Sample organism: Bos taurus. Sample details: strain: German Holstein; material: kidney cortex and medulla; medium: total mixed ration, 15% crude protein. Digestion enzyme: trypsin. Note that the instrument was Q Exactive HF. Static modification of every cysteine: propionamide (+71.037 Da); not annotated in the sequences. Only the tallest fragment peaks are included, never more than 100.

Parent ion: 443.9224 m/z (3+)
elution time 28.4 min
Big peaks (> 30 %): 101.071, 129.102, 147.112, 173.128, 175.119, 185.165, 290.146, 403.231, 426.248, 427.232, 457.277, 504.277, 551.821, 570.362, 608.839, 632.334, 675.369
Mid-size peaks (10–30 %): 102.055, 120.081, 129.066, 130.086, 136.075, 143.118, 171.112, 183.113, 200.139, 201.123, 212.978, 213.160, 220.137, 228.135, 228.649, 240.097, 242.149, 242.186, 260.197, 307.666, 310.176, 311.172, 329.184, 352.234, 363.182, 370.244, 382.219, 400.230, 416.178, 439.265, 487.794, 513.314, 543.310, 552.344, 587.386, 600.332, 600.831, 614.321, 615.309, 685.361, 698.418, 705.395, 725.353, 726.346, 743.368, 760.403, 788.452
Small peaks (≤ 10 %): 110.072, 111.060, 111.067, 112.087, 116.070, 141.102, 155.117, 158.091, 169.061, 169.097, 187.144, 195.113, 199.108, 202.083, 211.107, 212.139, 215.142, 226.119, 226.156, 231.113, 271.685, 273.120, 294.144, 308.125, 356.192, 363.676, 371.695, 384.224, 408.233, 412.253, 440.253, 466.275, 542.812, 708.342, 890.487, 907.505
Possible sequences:
1) KLQSLQQTLDR (confident)
Mods: none
Molecular formula: C56H100N18O19
Explained intensity: 40%
Bonds covered: 9 of 10
Species: Bos taurus
Observed mass: 1328.745 Da
Order not shown by the fragments: K1-L2
Peak labels: 101.071 imm. Q | 112.087 imm. R-NH3 | 158.091 y1-NH3 | 175.119 y1 | 220.137 b4-H2O(2+) | 242.186 b2 | 273.120 y2-NH3 | 290.146 y2 | 307.666 y5-H2O(2+) | 311.172 internal LQS-H2O | 329.184 internal LQS | 352.234 b3-H2O | 370.244 b3 | 371.695 y6-H2O(2+) | 403.231 y3 | 439.265 b4-H2O | 440.253 b4-NH3 | 457.277 b4 | 504.277 y4 | 552.344 b5-H2O | 570.362 b5 | 614.321 y5-H2O | 615.309 y5-NH3 | 632.334 y5 | 698.418 b6 | 743.368 y6-NH3 | 760.403 y6